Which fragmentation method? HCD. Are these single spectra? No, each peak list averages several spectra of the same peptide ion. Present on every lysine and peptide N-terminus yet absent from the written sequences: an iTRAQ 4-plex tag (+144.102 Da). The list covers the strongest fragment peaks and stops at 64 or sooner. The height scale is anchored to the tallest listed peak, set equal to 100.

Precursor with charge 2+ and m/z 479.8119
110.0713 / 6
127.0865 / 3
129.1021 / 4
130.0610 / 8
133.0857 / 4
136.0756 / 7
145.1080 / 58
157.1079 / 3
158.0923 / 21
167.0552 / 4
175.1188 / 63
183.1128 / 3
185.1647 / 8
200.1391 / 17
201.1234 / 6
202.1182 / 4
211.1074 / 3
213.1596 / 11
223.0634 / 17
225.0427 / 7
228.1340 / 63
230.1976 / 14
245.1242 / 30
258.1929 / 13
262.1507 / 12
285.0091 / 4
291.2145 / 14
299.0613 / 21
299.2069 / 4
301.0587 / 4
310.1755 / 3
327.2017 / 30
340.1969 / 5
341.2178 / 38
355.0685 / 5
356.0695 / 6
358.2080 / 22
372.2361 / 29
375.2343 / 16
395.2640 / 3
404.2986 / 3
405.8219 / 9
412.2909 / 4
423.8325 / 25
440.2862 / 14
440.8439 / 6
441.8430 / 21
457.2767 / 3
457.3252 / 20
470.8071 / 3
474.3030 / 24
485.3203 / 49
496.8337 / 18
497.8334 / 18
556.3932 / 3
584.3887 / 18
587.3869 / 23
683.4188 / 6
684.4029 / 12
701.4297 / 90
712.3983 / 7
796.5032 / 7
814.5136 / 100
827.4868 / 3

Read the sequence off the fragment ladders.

Precursor: m/z 479.8119; charge: 2+; neutral mass: 957.609 Da.

Starting from water plus a proton (19.018), the y series reads from the C-terminus:
y1 175.1188: +156.1010 = R
y2 262.1507: +87.0319 = S
y3 375.2343: +113.0836 = L/I
y4 474.3030: +99.0687 = V
y5 587.3869: +113.0839 = L/I
y6 701.4297: +114.0428 = N
From the last y ion to the whole peptide (MH+): 257.19 = L/I with the terminal +144.10

b ladder, read from the N-terminal end, beginning with a proton (1.007):
b1 258.1929: +257.1856 = L/I with the terminal +144.10
b2 372.2361: +114.0432 = N
b3 485.3203: +113.0842 = L/I
b4 584.3887: +99.0684 = V
From: last b ion; to: whole peptide (MH+ - H2O); difference: 356.22 = an unresolved gap

The spectrum matches INLVLSR, whose calculated mass is 957.609 Da. These steps cannot tell L from I.

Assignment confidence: 0.99
Assignments: 145.11 -> intact tag, 157.11 -> y1-H2O+, 158.09 -> y1-NH3+, 175.12 -> y1+, 183.11 -> internal LS-H2O, 185.16 -> internal LV-CO, 200.14 -> internal NL-CO, 201.12 -> internal LS, 213.16 -> internal LV, 228.13 -> internal NL, 230.20 -> a1+, 245.12 -> y2-NH3+, 258.19 -> b1+, 262.15 -> y2+, 327.20 -> internal NLV, 358.21 -> y3-NH3+, 372.24 -> b2+, 375.23 -> y3+, 440.29 -> internal NLVL, 457.28 -> y4-NH3+, 457.33 -> a3+, 470.81 -> precursor-H2O++, 474.30 -> y4+, 485.32 -> b3+, 556.39 -> a4+, 584.39 -> b4+, 587.39 -> y5+, 683.42 -> y6-H2O+, 684.40 -> y6-NH3+, 701.43 -> y6+